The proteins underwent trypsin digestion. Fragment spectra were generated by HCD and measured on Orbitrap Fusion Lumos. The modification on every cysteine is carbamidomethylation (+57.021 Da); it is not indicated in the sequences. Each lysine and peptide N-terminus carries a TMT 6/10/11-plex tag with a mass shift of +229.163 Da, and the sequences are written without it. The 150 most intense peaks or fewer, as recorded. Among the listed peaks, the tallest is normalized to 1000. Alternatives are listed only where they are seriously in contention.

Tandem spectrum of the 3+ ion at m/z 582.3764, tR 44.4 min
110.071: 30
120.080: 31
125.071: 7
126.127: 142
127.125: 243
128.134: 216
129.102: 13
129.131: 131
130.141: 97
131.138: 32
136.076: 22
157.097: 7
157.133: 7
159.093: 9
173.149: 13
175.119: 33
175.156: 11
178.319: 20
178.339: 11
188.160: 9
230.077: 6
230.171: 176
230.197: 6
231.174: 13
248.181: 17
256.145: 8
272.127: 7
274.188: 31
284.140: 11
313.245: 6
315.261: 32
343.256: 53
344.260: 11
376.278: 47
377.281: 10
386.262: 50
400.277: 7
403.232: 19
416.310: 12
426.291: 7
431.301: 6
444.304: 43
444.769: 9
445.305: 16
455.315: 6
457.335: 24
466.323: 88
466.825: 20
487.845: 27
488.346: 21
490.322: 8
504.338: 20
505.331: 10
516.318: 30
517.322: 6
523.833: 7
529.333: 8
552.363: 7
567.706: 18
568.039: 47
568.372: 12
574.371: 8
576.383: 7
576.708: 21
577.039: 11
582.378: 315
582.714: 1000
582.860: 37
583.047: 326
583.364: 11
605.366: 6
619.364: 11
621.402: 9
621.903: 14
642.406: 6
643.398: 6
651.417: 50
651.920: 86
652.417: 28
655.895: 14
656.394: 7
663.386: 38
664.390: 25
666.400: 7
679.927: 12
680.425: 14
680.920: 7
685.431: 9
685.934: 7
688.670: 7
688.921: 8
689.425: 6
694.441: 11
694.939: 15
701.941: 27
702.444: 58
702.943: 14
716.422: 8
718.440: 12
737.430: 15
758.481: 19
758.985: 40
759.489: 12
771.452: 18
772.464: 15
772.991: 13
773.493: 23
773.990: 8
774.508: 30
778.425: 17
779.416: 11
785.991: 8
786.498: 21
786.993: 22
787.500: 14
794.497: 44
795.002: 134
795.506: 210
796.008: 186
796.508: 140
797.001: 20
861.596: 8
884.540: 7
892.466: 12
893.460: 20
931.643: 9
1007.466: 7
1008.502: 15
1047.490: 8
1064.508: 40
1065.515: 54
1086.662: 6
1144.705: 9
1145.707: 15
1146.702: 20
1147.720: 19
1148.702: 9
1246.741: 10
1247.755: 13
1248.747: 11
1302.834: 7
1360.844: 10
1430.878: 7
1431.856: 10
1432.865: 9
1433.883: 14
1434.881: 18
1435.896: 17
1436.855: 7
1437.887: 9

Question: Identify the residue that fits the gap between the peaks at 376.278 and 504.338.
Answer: Spacing 128.060 -> glutamine (Q), residue mass 128.059.

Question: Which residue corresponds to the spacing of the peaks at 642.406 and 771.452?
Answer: The peaks are 129.046 apart, matching glutamate (E) with residue mass 129.043.

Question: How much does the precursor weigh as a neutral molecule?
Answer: Subtract 1.00728 from the m/z and multiply the result by 3: 1744.107 Da.

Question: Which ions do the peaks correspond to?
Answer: 376.278: y1; 504.338: y2; 861.596: y3; 431.301: y3(2+); 487.845: y4(2+); 552.363: y5(2+); 651.417: y7(2+); 701.941: y8(2+); 343.256: b1; 444.304: b2; 642.406: b4; 771.452: b5; 884.540: b6; 621.402: b7(2+); 685.431: b8(2+); 426.291: b2-H2O; 315.261: a1; 416.310: a2; 576.708: precursor-NH3(3+); 582.378: precursor(3+); 230.171: intact tag; 126.127: reporter; 127.125: reporter; 128.134: reporter; 129.131: reporter; 130.141: reporter; 131.138: reporter; 231.174: intact tag+i; 344.260: b1+i; 377.281: y1+i; 445.305: b2+i; 488.346: y4(2+)+i; 577.039: precursor-NH3(3+)+i; 685.934: b8(2+)+i

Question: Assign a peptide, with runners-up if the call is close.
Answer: LTPTELKQK 0.99

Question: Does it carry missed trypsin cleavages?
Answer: After K7; 1 in total.